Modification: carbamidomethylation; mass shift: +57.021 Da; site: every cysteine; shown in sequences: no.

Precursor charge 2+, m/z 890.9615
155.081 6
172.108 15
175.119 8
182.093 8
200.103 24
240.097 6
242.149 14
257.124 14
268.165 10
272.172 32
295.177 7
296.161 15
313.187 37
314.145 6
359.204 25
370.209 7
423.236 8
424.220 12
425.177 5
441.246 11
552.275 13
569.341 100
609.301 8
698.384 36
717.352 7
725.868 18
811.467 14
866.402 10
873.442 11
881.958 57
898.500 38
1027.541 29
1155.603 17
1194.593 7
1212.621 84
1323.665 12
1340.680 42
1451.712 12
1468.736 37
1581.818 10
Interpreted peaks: y(1) +R (175.119); y(2) +P (272.172); y(3) +S (359.204); y(5) +PL (569.341); y(6) +E (698.384); y(7) +I (811.467); y(8) +S (898.500); y(9) +E (1027.541); y(10) +Q (1155.603); y(11) +G (1212.621); y(12) +Q (1340.680); y(13) +Q (1468.736); y(14) +I (1581.818); b(2) +QA (200.103); b(3) +I (313.187); b(4) +Q (441.246); y(12)-NH3 (1323.665); y(13)-NH3 (1451.712); y(13)-H2O++ (725.868); b(2)-H2O (182.093); b(3)-H2O (295.177); b(3)-NH3 (296.161); b(4)-H2O (423.236); b(4)-NH3 (424.220); b(5)-NH3 (552.275); b(6)-NH3 (609.301); b(8)-NH3 (866.402); a(2) (172.108); precursor-H2O++ (881.958); int. IQ (242.149); int. QQ (257.124); int. QQG (314.145); int. IQQ (370.209)
Candidate peptides:
1. QAIQQGQESIEPLSPR (99%)
PTMs: none
Molecular formula: C75H125N23O27
Share of listed intensity explained: 94%
Cleavages seen: 13 of 15
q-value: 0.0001
Observed mass: 1779.908 Da
Residues the ladder does not order: Q1-A2, P12-L13

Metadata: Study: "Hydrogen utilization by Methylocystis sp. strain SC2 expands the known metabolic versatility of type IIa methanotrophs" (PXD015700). Sampled organism(s): Methylocystis hydrogenophila. Sample conditions: strain: SC2; material: cells. The protein sample was treated with trypsin for digestion. Spectra from Q Exactive.